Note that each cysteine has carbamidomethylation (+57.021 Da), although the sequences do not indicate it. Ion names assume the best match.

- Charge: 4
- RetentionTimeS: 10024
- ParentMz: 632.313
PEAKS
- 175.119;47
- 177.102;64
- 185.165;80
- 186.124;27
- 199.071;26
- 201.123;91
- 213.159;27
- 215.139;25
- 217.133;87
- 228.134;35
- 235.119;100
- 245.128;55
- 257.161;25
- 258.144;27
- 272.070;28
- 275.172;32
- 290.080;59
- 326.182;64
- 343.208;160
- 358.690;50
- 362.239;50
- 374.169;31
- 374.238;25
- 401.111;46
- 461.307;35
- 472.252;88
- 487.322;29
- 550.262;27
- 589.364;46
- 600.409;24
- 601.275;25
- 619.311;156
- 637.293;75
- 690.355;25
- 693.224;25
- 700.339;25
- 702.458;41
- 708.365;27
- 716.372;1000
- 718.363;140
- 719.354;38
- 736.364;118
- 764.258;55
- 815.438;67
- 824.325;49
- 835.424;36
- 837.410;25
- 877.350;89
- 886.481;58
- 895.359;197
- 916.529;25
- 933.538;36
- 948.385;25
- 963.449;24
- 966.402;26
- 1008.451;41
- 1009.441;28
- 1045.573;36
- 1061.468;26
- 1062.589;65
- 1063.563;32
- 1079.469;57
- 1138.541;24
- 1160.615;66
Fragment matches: b2 at 235.119 | y3 at 362.239 | y4 at 461.307 | b5 at 550.262 | y5 at 589.364 | b6 at 637.293 | y6 at 702.458 | a7 at 708.365 | b7 at 736.364 | b8 at 835.424 | y14-H2O 2+ at 837.410 | y9 at 1045.573 | y10 at 1160.615
Peptide: HPSVESVVQ(+0.98)CEIDEDVIQVSKK - 0.80 or HPSVESVVQCEIDEDVIQVSKK as its M+1 isotope - 0.20
The 1 Da shift has two readings: isotope or deamidation.
Source protein: Spermidine synthase (SRM, P19623) | Location: 114-135 | Protein's organism: Homo sapiens | Precursor neutral mass: 2525.223 Da

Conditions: Origin (species): Homo sapiens. The sample: material: cell line; strain: OVSAHO. Peptides were produced with trypsin as the protease. Peptides were fragmented with HCD.